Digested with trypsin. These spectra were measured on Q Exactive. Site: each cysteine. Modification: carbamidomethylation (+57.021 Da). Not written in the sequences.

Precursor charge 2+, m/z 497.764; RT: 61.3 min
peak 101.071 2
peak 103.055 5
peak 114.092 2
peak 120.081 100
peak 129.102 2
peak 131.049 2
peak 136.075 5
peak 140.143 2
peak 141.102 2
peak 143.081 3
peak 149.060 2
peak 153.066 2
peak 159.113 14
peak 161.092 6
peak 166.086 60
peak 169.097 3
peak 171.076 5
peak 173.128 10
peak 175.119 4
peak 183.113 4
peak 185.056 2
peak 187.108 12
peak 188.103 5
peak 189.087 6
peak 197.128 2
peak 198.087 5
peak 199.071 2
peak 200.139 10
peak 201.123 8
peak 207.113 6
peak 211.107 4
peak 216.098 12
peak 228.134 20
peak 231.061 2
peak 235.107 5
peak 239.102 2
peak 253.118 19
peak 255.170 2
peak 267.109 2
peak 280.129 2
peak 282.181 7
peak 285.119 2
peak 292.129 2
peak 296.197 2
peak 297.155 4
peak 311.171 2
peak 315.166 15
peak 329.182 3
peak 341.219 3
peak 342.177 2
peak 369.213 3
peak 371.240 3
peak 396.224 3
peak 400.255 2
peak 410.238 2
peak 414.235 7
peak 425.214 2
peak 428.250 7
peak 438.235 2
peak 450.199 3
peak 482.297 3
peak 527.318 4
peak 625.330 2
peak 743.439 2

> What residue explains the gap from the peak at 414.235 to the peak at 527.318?
The gap amounts to 113.083; the matching residue is leucine or isoleucine (L/I) at residue mass 113.084.

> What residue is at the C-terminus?
Phenylalanine (F)

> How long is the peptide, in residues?
Residues: 9.

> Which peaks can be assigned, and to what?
[(120.081, "imm F"), (159.113, "a2"), (161.092, "int TS-CO"), (166.086, "y1"), (169.097, "b2-H2O"), (171.076, "int TS-H2O"), (173.128, "int SL-CO"), (183.113, "int SL-H2O"), (187.108, "b2"), (188.103, "int NT-CO"), (189.087, "int TS"), (198.087, "int NT-H2O"), (200.139, "int LN-CO"), (201.123, "int SL"), (216.098, "int NT"), (228.134, "int LN"), (235.107, "y2-H2O"), (253.118, "y2"), (282.181, "b3-H2O"), (297.155, "int SLN-H2O"), (311.171, "int LNT-H2O"), (315.166, "int SLN"), (329.182, "int LNT"), (341.219, "int LNL"), (342.177, "int NLN"), (396.224, "b4-H2O"), (414.235, "b4"), (428.250, "int SLNL"), (450.199, "y4-H2O"), (527.318, "b5")]

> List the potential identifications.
{"VSLNLNTSF": "99%"}

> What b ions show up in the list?
b2, b4 and b5.

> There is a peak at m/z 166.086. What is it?
m/z 166.086 = y1; the last residue (F), charge 1+.

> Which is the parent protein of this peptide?
Probable porin (Synpcc7942_1463, Q31N76), residues 183 to 191 (not unique: other genes encoding it, 3).

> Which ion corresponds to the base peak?
At m/z 120.081 the ion is imm F, which denotes the immonium ion of phenylalanine.